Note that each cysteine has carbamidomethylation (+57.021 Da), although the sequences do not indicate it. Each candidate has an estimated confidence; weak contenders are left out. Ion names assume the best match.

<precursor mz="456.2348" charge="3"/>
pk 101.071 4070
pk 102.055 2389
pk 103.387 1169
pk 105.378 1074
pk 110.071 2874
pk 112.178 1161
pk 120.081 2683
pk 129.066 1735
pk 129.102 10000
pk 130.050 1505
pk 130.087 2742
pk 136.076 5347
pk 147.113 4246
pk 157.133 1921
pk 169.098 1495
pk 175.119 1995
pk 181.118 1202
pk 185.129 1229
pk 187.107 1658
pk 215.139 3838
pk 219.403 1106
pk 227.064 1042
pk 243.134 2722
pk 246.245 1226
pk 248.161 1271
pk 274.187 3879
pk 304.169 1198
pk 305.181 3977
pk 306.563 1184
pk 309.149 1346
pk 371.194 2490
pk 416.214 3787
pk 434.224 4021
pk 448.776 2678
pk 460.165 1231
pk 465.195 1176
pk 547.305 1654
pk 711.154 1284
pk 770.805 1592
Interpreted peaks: [(129.102, "y1-H2O"), (136.076, "imm Y"), (147.113, "y1"), (101.071, "imm Q"), (434.224, "y4"), (305.181, "y3"), (215.139, "a2"), (416.214, "y4-H2O"), (130.087, "y1-NH3"), (243.134, "b2"), (371.194, "b3"), (102.055, "imm E"), (547.305, "y5"), (248.161, "y2")]
Match: LEQYTNAIEGTK [near certain]
Calculated mass: 1365.6776 Da
Intensity explained: 56%
Bond coverage: 7 of 11
Protein match: Caldesmon 1 (Cald1, E9QA15)
Protein's organism: Mus musculus
Residues the ladder does not order: L1-E2, Y4-A7

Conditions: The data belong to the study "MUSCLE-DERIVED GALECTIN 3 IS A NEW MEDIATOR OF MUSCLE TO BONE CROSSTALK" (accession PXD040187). The sample was taken from Mus musculus. Cell proteins acetone-precipitated, dissolved in urea, trypsin-digested, reduced with DTT, alkylated with IAA, C18 cleanup; C18 Hypersil Gold 90 min gradient; Q Exactive DDA top7, CID with ion-trap fragment spectra; spectral counting. Proteins were digested with trypsin. The instrument was Q Exactive.